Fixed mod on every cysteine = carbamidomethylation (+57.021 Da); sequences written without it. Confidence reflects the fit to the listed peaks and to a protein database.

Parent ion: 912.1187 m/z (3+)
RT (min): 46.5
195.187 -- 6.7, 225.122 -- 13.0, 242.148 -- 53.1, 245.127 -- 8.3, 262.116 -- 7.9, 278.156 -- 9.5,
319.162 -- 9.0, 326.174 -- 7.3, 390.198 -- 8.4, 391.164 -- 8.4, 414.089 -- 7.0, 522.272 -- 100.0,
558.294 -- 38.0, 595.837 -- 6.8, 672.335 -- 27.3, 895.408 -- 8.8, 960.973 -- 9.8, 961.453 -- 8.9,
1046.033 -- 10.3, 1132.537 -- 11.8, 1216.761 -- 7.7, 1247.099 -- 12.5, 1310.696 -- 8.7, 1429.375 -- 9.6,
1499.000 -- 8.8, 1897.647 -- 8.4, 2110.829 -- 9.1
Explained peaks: 225.122 b2-NH3, 242.148 b2, 319.162 y3, 326.174 b3-NH3, 390.198 y4, 558.294 y6, 672.335 y7, 960.973 y17^2, 1046.033 y19^2, 1247.099 y23^2
Best candidate: LQTEGDGIYTLNSEKQWVNPAAGDK
Confidence in the match: probable
Mods: none
Chemical formula: C119H184N32O42
Calculated mass: 2733.3246 Da
Bond coverage: 7 of 24

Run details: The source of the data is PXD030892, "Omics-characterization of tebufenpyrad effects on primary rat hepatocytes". The biological source of the sample is Rattus norvegicus. Cells lysed in IP lysis buffer; media proteins acetone-precipitated; urea denaturation, TCEP reduction, iodoacetamide alkylation, trypsin digestion, C18 tip desalting; LC-MS/MS on Q Exactive. Experimental condition: treatment: vehicle (DMSO); dose: 0 µM (1% DMSO); time: 24 h. Digestion of the proteins employed trypsin. The mass spectrometer was Q Exactive.